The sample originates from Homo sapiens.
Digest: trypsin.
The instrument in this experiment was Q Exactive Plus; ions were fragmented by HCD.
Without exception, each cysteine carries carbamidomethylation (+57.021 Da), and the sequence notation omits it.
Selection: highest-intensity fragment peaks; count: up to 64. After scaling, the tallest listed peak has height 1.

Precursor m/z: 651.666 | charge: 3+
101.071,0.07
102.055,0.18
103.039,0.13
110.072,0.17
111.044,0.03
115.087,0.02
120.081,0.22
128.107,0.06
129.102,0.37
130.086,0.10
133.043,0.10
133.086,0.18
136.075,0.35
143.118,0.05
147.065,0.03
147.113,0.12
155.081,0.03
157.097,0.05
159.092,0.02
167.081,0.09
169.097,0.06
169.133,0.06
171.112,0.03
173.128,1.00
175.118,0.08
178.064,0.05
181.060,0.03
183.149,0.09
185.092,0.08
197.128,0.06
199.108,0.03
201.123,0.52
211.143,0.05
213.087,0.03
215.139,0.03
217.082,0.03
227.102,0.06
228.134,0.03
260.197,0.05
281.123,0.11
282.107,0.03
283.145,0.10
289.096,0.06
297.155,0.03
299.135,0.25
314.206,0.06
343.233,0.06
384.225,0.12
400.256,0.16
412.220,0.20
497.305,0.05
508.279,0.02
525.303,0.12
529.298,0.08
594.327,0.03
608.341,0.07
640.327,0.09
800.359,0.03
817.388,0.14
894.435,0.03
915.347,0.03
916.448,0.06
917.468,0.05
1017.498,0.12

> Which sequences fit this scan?
SILPSNLLTVCQEGT[+79.9663]LK [99%]

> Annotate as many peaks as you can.
immonium Q at 101.071; immonium E at 102.055; y1-H2O at 129.102; y1-NH3 at 130.086; immonium C(cam) at 133.043; y1 at 147.113; a2 at 173.128; b2 at 201.123; y2 at 260.197; internal PSN-H2O at 281.123; internal PSN at 299.135; b3 at 314.206; y3-H3PO4 at 343.233; y4-H3PO4 at 400.256; internal LPSN at 412.220; internal PSNLL at 525.303; y5-H3PO4 at 529.298; b6-H2O at 594.327; y7-H3PO4 at 817.388; y7 at 915.347; y8-H3PO4 at 916.448; y9-H3PO4 at 1017.498

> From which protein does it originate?
Phosphatidylinositol 4-kinase alpha (PI4KA, P42356), residues 236 to 252.